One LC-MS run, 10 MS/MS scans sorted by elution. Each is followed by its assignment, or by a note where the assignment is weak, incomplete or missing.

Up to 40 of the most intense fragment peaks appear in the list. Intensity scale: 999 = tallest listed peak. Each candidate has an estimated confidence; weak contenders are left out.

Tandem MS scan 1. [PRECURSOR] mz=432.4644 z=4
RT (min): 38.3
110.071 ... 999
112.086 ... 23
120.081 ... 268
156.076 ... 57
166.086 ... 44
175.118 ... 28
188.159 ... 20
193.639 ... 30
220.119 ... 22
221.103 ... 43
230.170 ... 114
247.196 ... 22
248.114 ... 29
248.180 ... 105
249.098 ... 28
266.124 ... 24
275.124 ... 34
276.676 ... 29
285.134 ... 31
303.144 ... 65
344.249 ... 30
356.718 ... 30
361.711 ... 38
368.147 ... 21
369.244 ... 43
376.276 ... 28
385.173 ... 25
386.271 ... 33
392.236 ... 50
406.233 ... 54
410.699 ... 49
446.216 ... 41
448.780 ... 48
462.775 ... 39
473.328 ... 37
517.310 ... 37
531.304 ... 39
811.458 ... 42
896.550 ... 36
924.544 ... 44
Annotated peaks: 166.086 (y1); 303.144 (y2); 386.271 (b1); 193.639 (b1++); 285.134 (y2-H2O); 276.676 (b3-H3PO4++); 410.699 (b5-H2O++); 811.458 (b6-H3PO4); 406.233 (b6-H3PO4++); 446.216 (b6-H2O++); 924.544 (b7-H3PO4); 462.775 (b7-H3PO4++); 531.304 (b8-H3PO4++); 266.124 (internal-HQ); 275.124 (internal-HH); 110.071 (immonium H); 112.086 (immonium R-NH3); 120.081 (immonium F); 230.170 (intact tag)
Proposed peptide: (+229.16)-RPS(+79.97)STALHQHHF
Confidence: medium
Competing matches: (+229.16)-RPSS(+79.97)TALHQHHF [very low]; (+229.16)-RPSST(+79.97)ALHQHHF [very low]
The fragments leave the site open.
Protein: LIM domain-containing protein 1 (LIMD1, Q9UGP4)

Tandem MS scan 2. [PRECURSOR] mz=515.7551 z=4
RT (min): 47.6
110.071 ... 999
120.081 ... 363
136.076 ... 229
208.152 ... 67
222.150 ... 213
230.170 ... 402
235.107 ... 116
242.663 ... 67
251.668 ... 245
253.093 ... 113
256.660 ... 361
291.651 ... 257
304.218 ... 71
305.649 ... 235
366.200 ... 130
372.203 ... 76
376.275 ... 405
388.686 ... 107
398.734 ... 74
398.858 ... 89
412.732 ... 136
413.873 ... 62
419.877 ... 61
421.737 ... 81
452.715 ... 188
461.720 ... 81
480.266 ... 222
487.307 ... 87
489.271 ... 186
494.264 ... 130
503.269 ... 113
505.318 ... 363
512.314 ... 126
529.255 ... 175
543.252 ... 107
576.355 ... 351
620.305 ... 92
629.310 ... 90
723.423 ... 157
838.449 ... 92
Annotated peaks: 376.275 (y1); 505.318 (y2); 576.355 (y3); 723.423 (y4); 838.449 (y5); 222.150 (b2++); 305.649 (b3++); 461.720 (b6++); 543.252 (b7++); 487.307 (y2-H2O); 512.314 (b3-H3PO4); 256.660 (b3-H3PO4++); 388.686 (b5-H2O++); 412.732 (b6-H3PO4++); 452.715 (b6-H2O++); 494.264 (b7-H3PO4++); 620.305 (b9-H3PO4++); 253.093 (internal-HD); 110.071 (immonium H); 120.081 (immonium F); 136.076 (immonium Y); 230.170 (intact tag)
Proposed peptide: (+229.16)-GRS(+79.97)PSQYHDFAEK(+229.16)
Confidence: high
Competing matches: none found
Protein: Transcription factor 20 (TCF20, Q9UGU0)

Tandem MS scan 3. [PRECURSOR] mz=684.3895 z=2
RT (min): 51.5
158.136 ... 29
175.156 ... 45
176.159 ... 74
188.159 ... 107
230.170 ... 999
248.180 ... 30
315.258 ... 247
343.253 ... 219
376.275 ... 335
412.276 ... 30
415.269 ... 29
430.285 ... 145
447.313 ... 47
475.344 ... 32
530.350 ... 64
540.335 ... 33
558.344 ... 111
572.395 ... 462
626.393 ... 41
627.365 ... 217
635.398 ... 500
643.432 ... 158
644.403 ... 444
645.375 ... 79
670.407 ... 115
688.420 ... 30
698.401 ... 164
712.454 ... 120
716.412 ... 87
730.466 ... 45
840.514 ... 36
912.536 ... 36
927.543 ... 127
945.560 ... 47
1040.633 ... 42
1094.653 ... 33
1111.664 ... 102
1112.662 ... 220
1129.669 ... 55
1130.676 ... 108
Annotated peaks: 376.275 (y1); 475.344 (y2); 572.395 (y3); 643.432 (y4); 343.253 (b1); 430.285 (b2); 558.344 (b3); 712.454 (y5-H3PO4); 840.514 (y6-H3PO4); 927.543 (y7-H3PO4); 412.276 (b2-H2O); 540.335 (b3-H2O); 627.365 (b4-H3PO4); 698.401 (b5-H3PO4); 315.258 (a1); 530.350 (a3); 635.398 (precursor-H3PO4++); 230.170 (intact tag)
Proposed peptide: (+229.16)-ISQS(+79.97)APVK(+229.16)
Confidence: high
Competing matches: none found
Protein: Transcriptional coactivator YAP1 (YAP1, P46937)

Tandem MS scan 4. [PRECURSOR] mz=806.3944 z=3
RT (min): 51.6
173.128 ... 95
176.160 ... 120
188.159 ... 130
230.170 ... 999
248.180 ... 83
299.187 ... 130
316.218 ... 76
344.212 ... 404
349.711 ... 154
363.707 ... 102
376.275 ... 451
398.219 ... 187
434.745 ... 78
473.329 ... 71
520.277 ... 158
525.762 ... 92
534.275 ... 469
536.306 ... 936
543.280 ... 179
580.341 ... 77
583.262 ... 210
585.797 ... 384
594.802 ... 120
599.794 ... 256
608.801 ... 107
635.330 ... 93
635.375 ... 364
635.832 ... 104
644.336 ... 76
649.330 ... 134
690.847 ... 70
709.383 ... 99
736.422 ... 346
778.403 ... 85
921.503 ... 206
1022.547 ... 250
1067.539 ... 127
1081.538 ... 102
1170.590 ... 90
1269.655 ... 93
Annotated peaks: 376.275 (y1); 536.306 (y2); 635.375 (y3); 736.422 (y4); 921.503 (y6); 1022.547 (y7); 344.212 (b1); 299.187 (b3++); 363.707 (b4++); 583.262 (b8++); 580.341 (b3-NH3); 709.383 (b4-NH3); 398.219 (b5-H3PO4++); 1067.539 (b8-H3PO4); 534.275 (b8-H3PO4++); 599.794 (b9-H3PO4++); 649.330 (b10-H3PO4++); 316.218 (a1); 230.170 (intact tag)
Proposed peptide: (+229.16)-NPRES(+79.97)TGNMVTGQTVC(+57.02)K(+229.16)
Confidence: fairly high
Competing matches: none found
Protein: Condensin complex subunit 1 (NCAPD2, Q15021)

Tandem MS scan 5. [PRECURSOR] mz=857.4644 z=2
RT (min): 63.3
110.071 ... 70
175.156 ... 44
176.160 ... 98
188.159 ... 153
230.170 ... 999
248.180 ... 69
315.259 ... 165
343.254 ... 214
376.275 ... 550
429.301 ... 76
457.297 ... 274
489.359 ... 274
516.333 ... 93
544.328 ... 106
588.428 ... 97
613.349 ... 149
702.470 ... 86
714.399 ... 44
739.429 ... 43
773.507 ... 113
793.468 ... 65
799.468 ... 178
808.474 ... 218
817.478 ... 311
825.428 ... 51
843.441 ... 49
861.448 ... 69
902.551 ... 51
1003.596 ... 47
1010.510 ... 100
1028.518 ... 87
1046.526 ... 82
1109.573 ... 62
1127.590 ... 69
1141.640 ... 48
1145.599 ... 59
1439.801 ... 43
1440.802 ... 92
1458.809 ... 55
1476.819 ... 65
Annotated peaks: 376.275 (y1); 489.359 (y2); 588.428 (y3); 702.470 (y4); 773.507 (y5); 902.551 (y6); 1003.596 (y7); 343.254 (b1); 457.297 (b2); 544.328 (b3); 613.349 (b4-H3PO4); 714.399 (b5-H3PO4); 843.441 (b6-H3PO4); 1028.518 (b8-H3PO4); 1127.590 (b9-H3PO4); 315.259 (a1); 429.301 (a2); 516.333 (a3); 808.474 (precursor-H3PO4++); 230.170 (intact tag)
Proposed peptide: (+229.16)-LNSS(+79.97)TEANVIK(+229.16)
Confidence: fairly high
Competing matches: none found
Protein: Nuclear receptor coactivator 7 (NCOA7, Q8NI08)

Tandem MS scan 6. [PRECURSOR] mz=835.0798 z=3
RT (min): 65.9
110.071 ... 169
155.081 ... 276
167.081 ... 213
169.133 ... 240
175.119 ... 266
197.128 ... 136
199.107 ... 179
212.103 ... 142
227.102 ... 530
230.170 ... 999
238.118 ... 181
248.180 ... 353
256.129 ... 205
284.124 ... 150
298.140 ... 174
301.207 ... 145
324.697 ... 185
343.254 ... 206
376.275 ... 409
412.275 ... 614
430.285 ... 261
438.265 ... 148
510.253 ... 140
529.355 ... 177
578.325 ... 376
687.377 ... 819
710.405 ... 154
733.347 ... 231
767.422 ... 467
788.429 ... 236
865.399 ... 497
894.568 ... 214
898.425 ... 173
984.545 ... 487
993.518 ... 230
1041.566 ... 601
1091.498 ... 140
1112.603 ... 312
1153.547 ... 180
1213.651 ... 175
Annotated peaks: 175.119 (y1); 687.377 (y7); 788.429 (y8); 984.545 (y10); 1041.566 (y11); 1112.603 (y12); 1213.651 (y13); 343.254 (b1); 510.253 (b2); 865.399 (b7); 1091.498 (b9); 412.275 (b2-H3PO4); 733.347 (b5-H2O); 710.405 (b6-H3PO4); 767.422 (b7-H3PO4); 993.518 (b9-H3PO4); 155.081 (internal-PG); 169.133 (internal-PV-CO); 197.128 (internal-PV); 199.107 (internal-TP); 212.103 (internal-GGP); 227.102 (internal-PE); 238.118 (internal-PAS-H2O); 256.129 (internal-PAS); 284.124 (internal-GPE); 298.140 (internal-PEA); 230.170 (intact tag)
Proposed peptide: (+229.16)-LS(+79.97)PGSGGPEAQTAGPVTPASISGR
Confidence: fairly high
Competing matches: none found
Protein: Pericentrin (PCNT, O95613)

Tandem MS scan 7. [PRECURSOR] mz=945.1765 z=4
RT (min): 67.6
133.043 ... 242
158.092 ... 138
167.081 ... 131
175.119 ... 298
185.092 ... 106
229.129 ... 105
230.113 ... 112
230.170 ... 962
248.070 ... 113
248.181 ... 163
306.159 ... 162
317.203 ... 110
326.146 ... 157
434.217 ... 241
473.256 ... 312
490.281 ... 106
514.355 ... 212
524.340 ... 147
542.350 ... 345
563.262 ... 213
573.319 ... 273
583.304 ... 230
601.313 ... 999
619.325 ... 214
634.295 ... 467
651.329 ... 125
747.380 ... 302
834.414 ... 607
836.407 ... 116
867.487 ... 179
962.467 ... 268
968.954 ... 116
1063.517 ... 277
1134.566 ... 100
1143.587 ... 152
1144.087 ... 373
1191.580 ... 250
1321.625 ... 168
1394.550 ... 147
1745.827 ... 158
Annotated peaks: 175.119 (y1); 306.159 (y2); 434.217 (y3); 563.262 (y4); 634.295 (y5); 747.380 (y6); 834.414 (y7); 962.467 (y8); 1063.517 (y9); 1134.566 (y10); 1191.580 (y11); 1143.587 (y20++); 317.203 (b1); 619.325 (b4); 158.092 (y1-NH3); 473.256 (b3-H2O); 601.313 (b4-H2O); 1394.550 (b11-H3PO4); 167.081 (internal-PS-H2O); 185.092 (internal-PS); 230.113 (internal-TQ); 248.070 (internal-SC(+57.02)); 326.146 (internal-PGGN); 524.340 (internal-PSK(+229.16)-H2O); 542.350 (internal-PSK(+229.16)); 133.043 (immonium C(cam)); 230.170 (intact tag); 1144.087 (y20++ 13C)
Proposed peptide: (+229.16)-SSSQPS(+79.97)SC(+57.02)C(+57.02)SDPSK(+229.16)PGGNVEGATQSLAEQMR
Confidence: very low
Competing matches: (+229.16)-SSSQPSS(+79.97)C(+57.02)C(+57.02)SDPSK(+229.16)PGGNVEGATQSLAEQMR [very low]; (+229.16)-SSSQPSSC(+57.02)C(+57.02)S(+79.97)DPSK(+229.16)PGGNVEGATQSLAEQMR [very low]; (+229.16)-SSS(+79.97)QPSSC(+57.02)C(+57.02)SDPSK(+229.16)PGGNVEGATQSLAEQMR [very low]
The fragments leave the site open.
Protein: Sequestosome-1 (SQSTM1, Q13501)

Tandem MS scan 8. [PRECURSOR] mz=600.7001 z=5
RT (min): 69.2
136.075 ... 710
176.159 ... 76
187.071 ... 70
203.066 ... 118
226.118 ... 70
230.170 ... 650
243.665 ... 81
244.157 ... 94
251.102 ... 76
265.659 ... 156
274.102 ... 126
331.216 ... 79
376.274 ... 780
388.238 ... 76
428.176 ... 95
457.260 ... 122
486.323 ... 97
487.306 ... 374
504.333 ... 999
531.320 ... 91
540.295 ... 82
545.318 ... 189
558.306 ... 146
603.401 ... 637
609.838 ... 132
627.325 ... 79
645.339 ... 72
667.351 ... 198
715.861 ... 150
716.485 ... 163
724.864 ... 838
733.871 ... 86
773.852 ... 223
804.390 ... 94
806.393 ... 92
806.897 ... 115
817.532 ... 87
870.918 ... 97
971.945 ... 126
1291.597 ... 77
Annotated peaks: 376.274 (y1); 504.333 (y2); 603.401 (y3); 716.485 (y4); 817.532 (y5); 331.216 (b1); 388.238 (b2); 773.852 (b10++); 486.323 (y2-H2O); 487.306 (y2-NH3); 244.157 (y2-NH3++); 457.260 (b3-H3PO4); 558.306 (b4-H3PO4); 645.339 (b5-H3PO4); 545.318 (b7-H3PO4++); 609.838 (b8-H3PO4++); 667.351 (b9-H3PO4++); 724.864 (b10-H3PO4++); 806.393 (b11-H3PO4++); 870.918 (b12-H3PO4++); 971.945 (b14-H3PO4++); 187.071 (internal-DA); 203.066 (internal-SD); 274.102 (internal-SDA); 136.075 (immonium Y); 230.170 (intact tag); 806.897 (b11-H3PO4++ 13C)
Proposed peptide: (+229.16)-TGS(+79.97)TSSK(+229.16)EDDYESDAATIVQK(+229.16)
Confidence: medium
Competing matches: (+229.16)-TGST(+79.97)SSK(+229.16)EDDYESDAATIVQK(+229.16) [very low]
The fragments leave the site open.
Protein: E3 ubiquitin-protein ligase UBR4 (UBR4, Q5T4S7)

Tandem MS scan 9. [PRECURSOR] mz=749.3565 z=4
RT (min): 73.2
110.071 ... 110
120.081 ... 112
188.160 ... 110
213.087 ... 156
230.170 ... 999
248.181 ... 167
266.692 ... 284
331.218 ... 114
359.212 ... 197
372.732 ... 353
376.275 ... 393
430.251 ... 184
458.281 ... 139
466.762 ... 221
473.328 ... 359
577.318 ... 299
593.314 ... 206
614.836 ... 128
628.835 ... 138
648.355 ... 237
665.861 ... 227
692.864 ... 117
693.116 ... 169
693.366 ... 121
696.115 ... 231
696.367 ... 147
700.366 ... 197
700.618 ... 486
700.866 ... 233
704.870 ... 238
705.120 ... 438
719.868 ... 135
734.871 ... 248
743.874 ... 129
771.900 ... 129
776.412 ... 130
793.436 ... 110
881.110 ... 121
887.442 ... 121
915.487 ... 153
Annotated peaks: 376.275 (y1); 266.692 (y2++); 372.732 (y4++); 359.212 (b1); 430.251 (b2); 577.318 (b3); 648.355 (b4); 776.412 (b5); 466.762 (b6++); 665.861 (y9-H3PO4++); 771.900 (y11-H3PO4++); 915.487 (b6-NH3); 593.314 (b9-H3PO4++); 628.835 (b10-H3PO4++); 734.871 (b12-H3PO4++); 331.218 (a1); 213.087 (internal-PD); 120.081 (immonium F); 230.170 (intact tag)
Proposed peptide: (+229.16)-EAFAQRPSS(+79.97)APDLMC(+57.02)LS(+79.97)PDRK(+229.16)
Confidence: low
Competing matches: (+229.16)-EAFAQRPS(+79.97)SAPDLMC(+57.02)LS(+79.97)PDRK(+229.16) [very low]
The fragments leave the site open.
Protein: M-phase inducer phosphatase 2 (CDC25B, P30305)

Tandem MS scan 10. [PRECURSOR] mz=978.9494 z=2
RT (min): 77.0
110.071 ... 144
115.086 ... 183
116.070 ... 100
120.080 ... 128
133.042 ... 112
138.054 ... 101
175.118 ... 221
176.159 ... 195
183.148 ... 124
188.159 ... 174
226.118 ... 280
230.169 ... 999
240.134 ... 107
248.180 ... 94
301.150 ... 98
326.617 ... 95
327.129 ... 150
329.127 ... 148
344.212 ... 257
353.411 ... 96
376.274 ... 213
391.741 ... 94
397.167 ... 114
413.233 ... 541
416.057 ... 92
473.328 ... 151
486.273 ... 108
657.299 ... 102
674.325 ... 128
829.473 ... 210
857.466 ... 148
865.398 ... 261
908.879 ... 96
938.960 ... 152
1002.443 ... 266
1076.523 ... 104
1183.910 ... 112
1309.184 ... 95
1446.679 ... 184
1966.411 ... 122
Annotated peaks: 175.118 (y1); 674.325 (y5); 1002.443 (y8); 1446.679 (y12); 344.212 (b1); 657.299 (y5-NH3); 413.233 (b2-H3PO4); 857.466 (b6-H3PO4); 329.127 (internal-PC(+57.02)A); 120.080 (immonium F); 133.042 (immonium C(cam)); 230.169 (intact tag)
Proposed peptide: (+229.16)-NS(+79.97)PSLFPC(+57.02)APLC(+57.02)ER
Confidence: fairly high
Competing matches: none found
Protein: ERBB receptor feedback inhibitor 1 (ERRFI1, Q9UJM3)

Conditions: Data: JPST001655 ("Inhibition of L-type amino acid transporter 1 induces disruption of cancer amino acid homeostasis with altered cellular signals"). The sample under study is from Homo sapiens. Phosphoproteomics of three human biliary tract cancer cell lines treated briefly with the LAT1 inhibitor JPH203 versus untreated controls. Cells were treated for 15 or 30 minutes to find immediate phosphorylation signaling changes. Conditions of this sample: material: biliary tract cancer cells; strain: KKU-100; time: 30 min; extract: Fe(III)-IMAC phosphopeptide enrichment. Digested with trypsin. Tandem mass spectra were obtained on Q Exactive.